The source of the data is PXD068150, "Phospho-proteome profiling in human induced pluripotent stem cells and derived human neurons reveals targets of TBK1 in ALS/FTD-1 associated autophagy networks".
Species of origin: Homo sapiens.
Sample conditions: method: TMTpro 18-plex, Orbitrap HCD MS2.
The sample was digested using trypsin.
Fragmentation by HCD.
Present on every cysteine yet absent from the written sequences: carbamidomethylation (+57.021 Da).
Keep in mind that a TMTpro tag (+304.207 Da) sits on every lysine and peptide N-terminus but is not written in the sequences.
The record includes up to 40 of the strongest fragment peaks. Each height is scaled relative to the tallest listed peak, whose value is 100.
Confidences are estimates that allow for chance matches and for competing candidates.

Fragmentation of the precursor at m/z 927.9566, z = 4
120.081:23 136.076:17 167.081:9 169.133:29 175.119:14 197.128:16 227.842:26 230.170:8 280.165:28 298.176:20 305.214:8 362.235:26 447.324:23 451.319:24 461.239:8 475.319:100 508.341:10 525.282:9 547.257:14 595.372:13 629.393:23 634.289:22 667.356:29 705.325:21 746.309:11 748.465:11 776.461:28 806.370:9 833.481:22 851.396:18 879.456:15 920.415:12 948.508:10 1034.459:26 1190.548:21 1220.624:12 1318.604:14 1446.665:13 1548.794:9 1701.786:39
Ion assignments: 120.081 is F immonium, 136.076 is Y immonium, 169.133 is int(PV-CO), 175.119 is y(1), 197.128 is int(PV), 280.165 is int(PVT-H2O), 298.176 is int(PVT), 305.214 is tag ion, 362.235 is b(1), 447.324 is a(2), 461.239 is int(PVTY), 475.319 is b(2), 547.257 is y(5), 629.393 is b(4), 634.289 is y(6), 705.325 is y(7), 748.465 is a(5), 776.461 is b(5), 806.370 is y(8), 833.481 is b(6), 851.396 is y(18)(2+), 920.415 is y(9), 1034.459 is y(10), 1190.548 is y(12), 1318.604 is y(13), 1446.665 is y(15), 1701.786 is y(18)
Best candidate: GIPGFGNTGNISGAPVTYPSAGAQGVNNTASGNNSR 0.90
PTMs: only the fixed ones
Chemical formula: C150[13C]7H247N47[15N]2O55
Calculated mass: 3707.8213 Da
Explained intensity: 76%
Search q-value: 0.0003
Species: Homo sapiens
Neutral mass: 3707.797 Da
Stretches of unproven order: P3-G4, N7-Y18, P19-A21, G22-A23, G25-V26, G32-S35